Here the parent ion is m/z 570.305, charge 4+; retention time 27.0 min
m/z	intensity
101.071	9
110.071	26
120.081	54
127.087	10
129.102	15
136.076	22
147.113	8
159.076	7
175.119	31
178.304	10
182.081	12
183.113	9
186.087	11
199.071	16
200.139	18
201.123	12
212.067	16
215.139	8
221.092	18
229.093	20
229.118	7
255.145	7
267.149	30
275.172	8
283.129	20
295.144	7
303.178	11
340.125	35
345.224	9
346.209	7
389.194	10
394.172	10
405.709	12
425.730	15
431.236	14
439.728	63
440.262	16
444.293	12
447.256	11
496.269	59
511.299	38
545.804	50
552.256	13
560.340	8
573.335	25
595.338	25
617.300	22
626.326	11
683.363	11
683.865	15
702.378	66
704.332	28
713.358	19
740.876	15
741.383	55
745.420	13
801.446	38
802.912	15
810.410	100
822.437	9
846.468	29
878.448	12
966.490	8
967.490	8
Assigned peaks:
y1 +R 175.119
y3 +AG 303.178
y4 +Q 431.236
y6 +GE 617.300
y7 +S 704.332
b6 741.383
b7 +H 878.448
b7 2+ 439.728
b8 2+ +L 496.269
b9 2+ +V 545.804
b10 2+ +V 595.338
b4-H2O 2+ 255.145
Imm-Q 101.071
Imm-H 110.071
Match: RQELVDHLVVVTGQSGEQAGR 99%
Modified residues: none
Elemental formula: C95H160N32O33
Calculated monoisotopic mass: 2277.1826 Da
Share of listed intensity explained: 31%
Cleavages seen: 10 of 20
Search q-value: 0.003
Protein: Aldehyde dehydrogenase domain-containing protein (O3P69_002719, A0AAW0UPN6)
Location: 618-638

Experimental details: The sample derives from Scylla paramamosain. The proteins underwent trypsin digestion. Precursors were fragmented using HCD; instrument: Orbitrap Fusion Lumos.